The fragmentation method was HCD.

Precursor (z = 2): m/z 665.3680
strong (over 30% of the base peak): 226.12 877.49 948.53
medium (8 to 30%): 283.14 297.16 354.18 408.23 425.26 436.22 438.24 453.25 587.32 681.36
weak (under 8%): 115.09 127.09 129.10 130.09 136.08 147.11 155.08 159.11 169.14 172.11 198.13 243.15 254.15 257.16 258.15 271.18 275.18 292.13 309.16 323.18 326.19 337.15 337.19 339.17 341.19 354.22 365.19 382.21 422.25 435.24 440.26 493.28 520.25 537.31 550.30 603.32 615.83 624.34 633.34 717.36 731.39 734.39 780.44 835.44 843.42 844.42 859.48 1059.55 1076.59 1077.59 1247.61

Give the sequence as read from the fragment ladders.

The neutral mass of the precursor (m/z 665.3680, 2+) is 1328.721 Da.

y series, C-terminal residue first, counted from water plus a proton (19.018):
y1 147.11: +128.09 = K
y2 275.18: +128.07 = Q
y3 438.24: +163.06 = Y
y4 537.31: +99.07 = V
y5 624.34: +87.03 = S
y6 681.36: +57.02 = G
y7 780.44: +99.08 = V
y8 877.49: +97.05 = P
y9 948.53: +71.04 = A
y10 1076.59: +128.06 = Q
Difference between MH+ and the last y ion: 253.14 = possibly P + R

b series, N-terminal end first, starting from the mass of a proton (1.007):
b? 254.15: +253.14 = possibly P + R
b? 382.21: +128.06 = Q
b? 453.25: +71.04 = A
b? 550.30: +97.05 = P

What the steps support is <253.14>QAPVGSVYQK; they leave the rest open.

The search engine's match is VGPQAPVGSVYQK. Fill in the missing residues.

253.14 Da is VGP, whose residues add up to 253.143.
Peptide mass: 1328.709 Da (calculated).

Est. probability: 99%
Peak identities: 147.11 = y1 | 275.18 = y2 | 438.24 = y3 | 537.31 = y4 | 624.34 = y5 | 681.36 = y6 | 341.19 = y6^2 | 780.44 = y7 | 877.49 = y8 | 948.53 = y9 | 1076.59 = y10 | 587.32 = y11^2 | 615.83 = y12^2 | 254.15 = b3 | 382.21 = b4 | 453.25 = b5 | 550.30 = b6 | 130.09 = y1-NH3 | 257.16 = y2-H2O | 258.15 = y2-NH3 | 859.48 = y8-H2O | 365.19 = b4-NH3 | 435.24 = b5-H2O | 436.22 = b5-NH3 | 129.10 = a2 | 354.22 = a4 | 425.26 = a5 | 127.09 = internal-GP-CO | 155.08 = internal-GP | 198.13 = internal-PQ-CO | 226.12 = internal-PQ | 283.14 = internal-GPQ | 292.13 = internal-YQ | 297.16 = internal-PQA | 354.18 = internal-GPQA | 440.26 = internal-PVGSV | 493.28 = internal-PQAPV | 603.32 = internal-PVGSVY | 136.08 = immonium Y | 1077.59 = y10 isotope